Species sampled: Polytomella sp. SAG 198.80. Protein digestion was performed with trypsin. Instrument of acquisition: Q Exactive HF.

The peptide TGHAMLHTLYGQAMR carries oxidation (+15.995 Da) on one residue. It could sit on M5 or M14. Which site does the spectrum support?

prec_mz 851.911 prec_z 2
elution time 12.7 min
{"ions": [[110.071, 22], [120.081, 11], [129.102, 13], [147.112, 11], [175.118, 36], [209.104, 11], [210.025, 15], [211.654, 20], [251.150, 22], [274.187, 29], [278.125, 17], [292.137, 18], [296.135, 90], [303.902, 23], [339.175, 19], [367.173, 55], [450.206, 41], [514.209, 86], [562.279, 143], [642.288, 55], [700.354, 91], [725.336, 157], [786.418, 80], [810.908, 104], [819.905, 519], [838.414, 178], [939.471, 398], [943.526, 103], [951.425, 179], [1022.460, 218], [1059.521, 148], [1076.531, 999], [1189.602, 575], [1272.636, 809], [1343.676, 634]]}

For y8+ at 939.471, y9+ at 1076.531 and y10+ at 1189.602, M5 gives a match and placement on M14 gives none. It sits on M5: TGHAM(+15.99)LHTLYGQAMR.

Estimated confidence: high, 99%
Ion assignments: immonium H 110.07, y1+ 175.12, internal-HA 209.10, internal-LH 251.15, b3-H2O+ 278.13, b3+ 296.14, a4+ 339.18, b4+ 367.17, b5-CH4SO+ 450.21, b5+ 514.21, y5+ 562.28, b7-CH4SO+ 700.35, y6+ 725.34, y7+ 838.41, y8+ 939.47, y9+ 1076.53, y10+ 1189.60